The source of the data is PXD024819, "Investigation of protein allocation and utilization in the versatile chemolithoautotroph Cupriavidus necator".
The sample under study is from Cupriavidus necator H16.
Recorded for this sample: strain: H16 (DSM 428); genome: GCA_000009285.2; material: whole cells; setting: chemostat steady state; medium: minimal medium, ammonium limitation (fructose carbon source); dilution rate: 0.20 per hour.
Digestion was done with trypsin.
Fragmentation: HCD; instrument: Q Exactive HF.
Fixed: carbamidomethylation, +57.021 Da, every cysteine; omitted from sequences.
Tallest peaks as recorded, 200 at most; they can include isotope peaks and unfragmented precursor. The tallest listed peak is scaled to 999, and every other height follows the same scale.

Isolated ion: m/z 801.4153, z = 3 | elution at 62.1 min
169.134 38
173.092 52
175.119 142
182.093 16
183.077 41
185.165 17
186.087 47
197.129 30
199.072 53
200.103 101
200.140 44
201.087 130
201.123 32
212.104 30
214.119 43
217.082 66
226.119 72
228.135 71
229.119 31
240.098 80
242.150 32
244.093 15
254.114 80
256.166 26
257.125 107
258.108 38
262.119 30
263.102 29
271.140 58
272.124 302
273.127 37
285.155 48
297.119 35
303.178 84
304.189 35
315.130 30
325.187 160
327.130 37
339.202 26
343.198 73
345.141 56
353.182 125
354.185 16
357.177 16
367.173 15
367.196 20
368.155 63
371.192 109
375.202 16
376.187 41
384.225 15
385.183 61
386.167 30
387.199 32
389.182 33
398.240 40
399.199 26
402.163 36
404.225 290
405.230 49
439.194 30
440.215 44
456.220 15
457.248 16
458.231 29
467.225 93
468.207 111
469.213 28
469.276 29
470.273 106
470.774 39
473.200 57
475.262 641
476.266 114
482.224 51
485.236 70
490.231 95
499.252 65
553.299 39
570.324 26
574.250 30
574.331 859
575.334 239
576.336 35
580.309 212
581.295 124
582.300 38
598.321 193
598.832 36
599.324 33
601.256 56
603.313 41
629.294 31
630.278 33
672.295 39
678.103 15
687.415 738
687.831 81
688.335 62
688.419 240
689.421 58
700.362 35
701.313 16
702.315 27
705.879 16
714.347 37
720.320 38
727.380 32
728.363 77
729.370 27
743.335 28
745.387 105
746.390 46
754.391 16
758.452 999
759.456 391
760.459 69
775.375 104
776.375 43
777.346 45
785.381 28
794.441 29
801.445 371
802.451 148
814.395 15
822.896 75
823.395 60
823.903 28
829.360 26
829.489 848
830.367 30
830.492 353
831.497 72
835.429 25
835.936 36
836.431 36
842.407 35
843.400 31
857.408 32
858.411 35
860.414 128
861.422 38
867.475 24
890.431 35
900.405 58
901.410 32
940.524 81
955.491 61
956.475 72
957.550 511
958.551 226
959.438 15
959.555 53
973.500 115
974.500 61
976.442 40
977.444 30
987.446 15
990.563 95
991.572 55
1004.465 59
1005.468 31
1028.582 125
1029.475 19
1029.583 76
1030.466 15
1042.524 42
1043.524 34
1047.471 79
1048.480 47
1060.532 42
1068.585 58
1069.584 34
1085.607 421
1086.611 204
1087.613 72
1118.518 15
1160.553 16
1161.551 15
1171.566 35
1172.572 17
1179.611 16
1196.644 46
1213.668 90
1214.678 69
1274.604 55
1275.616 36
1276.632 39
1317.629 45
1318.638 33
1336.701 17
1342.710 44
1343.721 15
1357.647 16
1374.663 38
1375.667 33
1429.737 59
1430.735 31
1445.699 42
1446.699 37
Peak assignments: 175.119 (y1 +R); 303.178 (y2 +Q); 404.225 (y3 +T); 475.262 (y4 +A); 574.331 (y5 +V); 687.415 (y6 +I); 758.452 (y7 +A); 829.489 (y8 +A); 957.550 (y9 +Q); 1028.582 (y10 +A); 1085.607 (y11 +G); 1213.668 (y12 +Q); 1342.710 (y13 +E); 1429.737 (y14 +S); 201.087 (b2 +EA); 272.124 (b3 +A); 371.192 (b4 +V); 485.236 (b5 +N); 598.321 (b6 +L); 745.387 (b7 +F); 860.414 (b8 +D); 973.500 (b9 +L); 1060.532 (b10 +S); 1317.629 (b12 +EQ); 1374.663 (b13 +G); 1445.699 (b14 +A); 387.199 (y3-NH3); 457.248 (y4-H2O); 458.231 (y4-NH3); 940.524 (y9-NH3); 470.273 (y9-H2O²⁺); 1068.585 (y11-NH3); 1196.644 (y12-NH3); 183.077 (b2-H2O); 254.114 (b3-H2O); 353.182 (b4-H2O); 467.225 (b5-H2O); 468.207 (b5-NH3); 580.309 (b6-H2O); 581.295 (b6-NH3); 727.380 (b7-H2O); 728.363 (b7-NH3); 842.407 (b8-H2O); 955.491 (b9-H2O); 956.475 (b9-NH3); 1042.524 (b10-H2O); 1171.566 (b11-H2O); 173.092 (a2); 343.198 (a4); 570.324 (a6); 186.087 (internal-QG); 199.072 (internal-SE-H2O); 200.103 (internal-AQ); 200.140 (internal-NL-CO); 201.123 (internal-LS); 214.119 (internal-VN); 217.082 (internal-SE); 228.135 (internal-NL); 229.119 (internal-DL); 240.098 (internal-EQ-H2O); 242.150 (internal-AAV); 256.166 (internal-AAI); 257.125 (internal-QGA); 258.108 (internal-EQ); 263.102 (internal-FD); 271.140 (internal-AQA); 285.155 (internal-AVN); 297.119 (internal-EQG-H2O); 315.130 (internal-EQG); 327.130 (internal-SEQ-H2O); 345.141 (internal-SEQ); 375.202 (internal-NLF); 376.187 (internal-LFD); 384.225 (internal-QAAI); 385.183 (internal-QGAQ); 386.167 (internal-EQGA); 398.240 (internal-AVNL); 402.163 (internal-SEQG); 490.231 (internal-NLFD); 273.127 (b3 isotope); 354.185 (b4-H2O isotope); 405.230 (y3 isotope); 469.213 (b5-NH3 isotope); 470.774 (y9-H2O²⁺ isotope); 476.266 (y4 isotope); 575.334 (y5 isotope); 576.336 (y5 2nd isotope); 582.300 (b6-NH3 isotope); 599.324 (b6 isotope); 688.419 (y6 isotope); 689.421 (y6 2nd isotope); 729.370 (b7-NH3 isotope); 746.390 (b7 isotope); 759.456 (y7 isotope); 760.459 (y7 2nd isotope); 830.492 (y8 isotope); 831.497 (y8 2nd isotope); 861.422 (b8 isotope); 958.551 (y9 isotope); 959.555 (y9 2nd isotope); 974.500 (b9 isotope); 1029.583 (y10 isotope); 1043.524 (b10-H2O isotope); 1069.584 (y11-NH3 isotope); 1086.611 (y11 isotope); 1087.613 (y11 2nd isotope); 1172.572 (b11-H2O isotope); 1214.678 (y12 isotope); 1318.638 (b12 isotope); 1343.721 (y13 isotope); 1375.667 (b13 isotope); 1430.735 (y14 isotope); 1446.699 (b14 isotope)
Best candidate: EAAVNLFDLSEQGAQAAIVATQR
P(correct): 0.99
PTMs: none | Chemical formula: C103H168N30O36 | Monoisotopic mass: 2401.2238 Da | Matched intensity: 78% | Bonds covered: 21 of 22 | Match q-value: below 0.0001 | Source protein: Diadenosine tetraphosphate (Ap4A) hydrolase (H16_A0281, Q0KEY9) | Organism: Cupriavidus necator | Measured neutral mass: 2401.224 Da